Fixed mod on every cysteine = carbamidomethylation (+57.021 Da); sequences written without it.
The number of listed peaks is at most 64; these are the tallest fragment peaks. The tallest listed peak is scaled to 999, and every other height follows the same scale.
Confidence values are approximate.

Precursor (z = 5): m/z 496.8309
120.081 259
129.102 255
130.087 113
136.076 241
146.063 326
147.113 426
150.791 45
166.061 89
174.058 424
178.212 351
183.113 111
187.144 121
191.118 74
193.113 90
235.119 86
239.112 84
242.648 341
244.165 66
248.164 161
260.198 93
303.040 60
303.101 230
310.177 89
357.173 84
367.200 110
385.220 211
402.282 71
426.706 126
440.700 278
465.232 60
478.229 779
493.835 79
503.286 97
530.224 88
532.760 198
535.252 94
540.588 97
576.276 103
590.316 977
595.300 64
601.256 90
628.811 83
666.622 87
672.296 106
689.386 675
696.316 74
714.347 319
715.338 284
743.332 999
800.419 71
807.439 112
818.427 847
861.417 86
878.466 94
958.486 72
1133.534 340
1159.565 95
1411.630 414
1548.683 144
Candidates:
  ERDEAAAHLASMEHAFN[Deamidated]DVHTK (95%)
Mods: deamidation on N17
Monoisotopic mass: 2479.1186 Da
Explained intensity: 44%
Bonds covered: 15 of 21
Observed mass: 2479.118 Da
Residues the ladder does not order: E1-E4, L9-A10, M12-E13, N17-D18
Annotation: y_1 = 147.113, y_2 = 248.164, y_3 = 385.220, y_3 2+ = 193.113, y_4 2+ = 242.648, y_6 = 714.347, y_7 = 861.417, y_9 2+ = 535.252, y_9 3+ = 357.173, b_4 = 530.224, b_5 = 601.256, b_6 = 672.296, b_7 = 743.332, b_8 2+ = 440.700, b_10 2+ = 532.760, b_11 2+ = 576.276, b_13 = 1411.630, b_14 = 1548.683, b_15 3+ = 540.588, y_1-H2O = 129.102, y_1-NH3 = 130.087, b_11-H2O = 1133.534, a_7 = 715.338, imm(F) = 120.081

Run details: Organisms in this study: Spodoptera frugiperda and Trichoplusia ni. Recorded for this sample: strain: High Five; material: cells; extract: tryptic peptides, high pH reversed-phase prefractionated; method: MaxQuant Andromeda peak list, HCD FTMS. The proteins had been digested by trypsin. Fragment peaks have been charge-reduced to 1+ wherever their charge could be determined.